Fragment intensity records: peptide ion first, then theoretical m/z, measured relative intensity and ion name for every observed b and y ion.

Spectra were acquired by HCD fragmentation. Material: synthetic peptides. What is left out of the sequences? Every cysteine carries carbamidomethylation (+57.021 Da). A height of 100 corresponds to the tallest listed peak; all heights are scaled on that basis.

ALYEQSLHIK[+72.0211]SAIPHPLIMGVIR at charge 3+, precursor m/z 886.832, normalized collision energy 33
175.1190	16	y1
185.1284	9	b2
288.2030	6	y2
348.1918	5	b3
444.2929	4	y4
449.7808	5	y8++
477.2344	2	b4
518.3102	4	y9++
566.8366	11	y10++
575.3334	5	y5
623.3787	2	y11++
671.8537	2	b11++
688.4174	8	y6
692.3250	3	b6
702.4132	3	y13++
801.5015	6	y7
859.0133	2	y15++
880.9702	3	b15++
898.5543	100	y8
927.5427	9	y16++
942.4680	8	b8
1027.6008	4	y18++
1035.6132	10	y9
1055.5520	9	b9
1091.6301	2	y19++
1132.6659	54	y10
1156.1514	2	y20++
1237.6830	2	y21++
1245.7500	2	y11
1255.6681	8	b10
1316.7871	2	y12
1342.7002	7	b11
1403.8191	4	y13
1413.7373	9	b12
1526.8213	15	b13
1603.9353	5	y14
1717.0193	2	y15

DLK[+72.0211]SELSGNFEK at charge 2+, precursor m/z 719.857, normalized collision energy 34
147.1128	9	y1
229.1183	13	b2
276.1554	9	y2
423.2162	17	b7++
423.2238	17	y3
429.2344	54	b3
516.2664	4	b4
537.2667	8	y4
594.2882	19	y5
605.8011	5	y10++
645.3090	2	b5
681.3203	43	y6
794.4043	36	y7
923.4469	27	y8
1010.4789	100	y9
1210.5950	20	y10

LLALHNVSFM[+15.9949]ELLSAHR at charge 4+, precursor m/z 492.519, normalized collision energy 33
175.1190	22	y1
227.1754	15	b2
235.6271	7	y4++
292.1692	7	y5++
312.1779	10	y2
383.2150	19	y3
470.2470	87	y4
486.7502	3	y8++
571.8050	3	b10++
583.3311	100	y5
696.4152	26	y6
825.4577	25	y7
848.4988	4	b8
995.5673	4	b9
1142.6027	4	b10
1271.6453	5	b11

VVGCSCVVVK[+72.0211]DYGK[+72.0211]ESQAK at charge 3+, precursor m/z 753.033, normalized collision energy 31
147.1128	21	y1
199.1441	27	b2
218.1499	33	y2
346.2085	10	y3
381.7032	3	y6++
410.2140	4	y7++
416.1962	5	b4
433.2405	48	y4
491.7456	15	y8++
503.2282	7	b5
562.2831	43	y5
649.3171	12	y10++
698.8514	2	y11++
748.3496	8	b13++
762.3273	4	b7
762.3992	17	y6
797.9198	1	y13++
819.4207	100	y7
956.4449	2	b16++
982.4840	65	y8
1001.4664	2	y16++
1020.4742	3	b17++
1079.5114	1	y18++
1097.5110	74	y9
1275.6072	2	b11
1297.6271	41	y10
1396.6954	18	y11
1495.7639	5	y12

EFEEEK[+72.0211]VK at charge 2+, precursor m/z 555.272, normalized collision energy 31
147.1128	68	y1
246.1812	49	y2
277.1183	22	b2
352.6949	1	y5++
406.1609	4	b3
446.2973	57	y3
482.2189	2	b7++
490.7504	2	y7++
535.2035	1	b4
575.3399	60	y4
704.3825	83	y5
833.4251	100	y6
864.3622	1	b6
980.4935	6	y7

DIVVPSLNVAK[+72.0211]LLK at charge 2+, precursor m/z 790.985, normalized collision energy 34
147.1128	14	y1
229.1183	100	b2
260.1969	2	y2
328.1867	69	b3
373.2809	3	y3
427.2551	4	b4
573.3970	8	y4
577.8608	16	y10++
627.3950	2	y11++
644.4341	12	y5
743.5026	5	y6
857.5455	8	y7
970.6295	6	y8
1057.6616	8	y9
1154.7144	78	y10
1253.7827	8	y11

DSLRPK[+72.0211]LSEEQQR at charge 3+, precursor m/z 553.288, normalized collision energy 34
175.1190	100	y1
203.0663	16	b2
285.1557	65	b5++
303.1775	11	y2
385.2138	6	b6++
431.2361	9	y3
472.2514	8	b4
560.2787	24	y4
689.3213	20	y5
728.3994	16	y11++
769.4203	15	b6
776.3533	32	y6
882.5043	7	b7
889.4374	12	y7

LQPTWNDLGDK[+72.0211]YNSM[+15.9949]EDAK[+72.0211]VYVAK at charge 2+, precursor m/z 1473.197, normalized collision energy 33
242.1499	68	b2
317.2183	69	y3
480.2816	100	y4
579.3501	90	y5
779.4662	54	y6

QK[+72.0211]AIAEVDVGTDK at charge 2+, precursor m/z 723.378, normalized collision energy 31
147.1128	100	y1
262.1397	25	y2
329.1819	46	b2
363.1874	25	y3
400.2191	25	b3
420.2089	43	y4
467.2298	4	y9++
513.3031	8	b4
519.2773	29	y5
634.3043	30	y6
659.3484	41	y12++
713.3828	8	b6
733.3727	25	y7
862.4153	20	y8
933.4524	66	y9
1046.5364	35	y10
1117.5735	40	y11
1317.6897	14	y12

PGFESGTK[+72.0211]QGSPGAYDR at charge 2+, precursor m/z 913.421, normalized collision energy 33
155.0815	68	b2
175.1190	73	y1
290.1459	15	y2
302.1499	47	b3
431.1925	50	b4
453.2092	17	y3
518.2245	15	b5
575.2460	9	b6
581.2678	12	y5
678.3206	100	y6
765.3526	20	y7
822.3741	90	y8
950.4326	81	y9
1004.4683	10	b9
1150.5487	58	y10
1251.5964	28	y11
1308.6179	59	y12
1395.6499	88	y13
1524.6925	27	y14

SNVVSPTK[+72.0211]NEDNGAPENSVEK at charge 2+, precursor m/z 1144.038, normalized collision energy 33
147.1128	8	y1
202.0822	82	b2
276.1554	11	y2
301.1506	89	b3
400.2191	16	b4
487.2511	11	b5
576.2988	12	y5
802.3941	100	y7
900.9160	15	y16++
930.4527	13	y9
1044.4956	11	y10
1159.5226	13	y11
1402.6080	20	y13
1800.8246	15	y16